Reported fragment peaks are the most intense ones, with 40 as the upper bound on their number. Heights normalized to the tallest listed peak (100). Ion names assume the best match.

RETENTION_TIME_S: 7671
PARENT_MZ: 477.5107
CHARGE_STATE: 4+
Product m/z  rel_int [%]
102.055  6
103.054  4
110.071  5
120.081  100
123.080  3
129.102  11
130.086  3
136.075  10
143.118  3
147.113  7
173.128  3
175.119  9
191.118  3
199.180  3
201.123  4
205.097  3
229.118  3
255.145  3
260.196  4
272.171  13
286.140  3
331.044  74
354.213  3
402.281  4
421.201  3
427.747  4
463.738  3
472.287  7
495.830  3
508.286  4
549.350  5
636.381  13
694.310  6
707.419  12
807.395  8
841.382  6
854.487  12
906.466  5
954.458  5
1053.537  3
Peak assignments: 147.11 y1, 402.28 y3, 549.35 y4, 636.38 y5, 707.42 y6, 354.21 y6++, 854.49 y7, 427.75 y7++, 205.10 b2, 841.38 b8, 954.46 b9, 1053.54 b10, 129.10 y1-H2O, 130.09 y1-NH3, 201.12 VE-CO internal, 229.12 VE internal, 286.14 GVE internal, 102.06 immonium E, 110.07 immonium H, 120.08 immonium F
Ranked matches: {"FGVEHGVDIVFASFVRK": "near certain"}
Modified residues: none
Elemental formula: C90H135N23O23
Calculated monoisotopic mass: 1906.0101 Da
Mass error: +1.9 ppm
Matched intensity: 55%
Protein match: Pyruvate kinase PKLR (PKLR, P30613)
Precursor neutral mass: 1906.014 Da
Residues whose order the peaks leave open: F1-G2, V3-D8, V15-R16

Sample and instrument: Species: Homo sapiens. Recorded for this sample: strain: primary erythroid progenitor (CFU-E) cells; material: whole cell lysate; clinical group: healthy donor; treatment: unstimulated, growth factor deprived; method: label-free LC-MS/MS, Q Exactive. Proteolytic enzyme: trypsin. Fragmentation | HCD.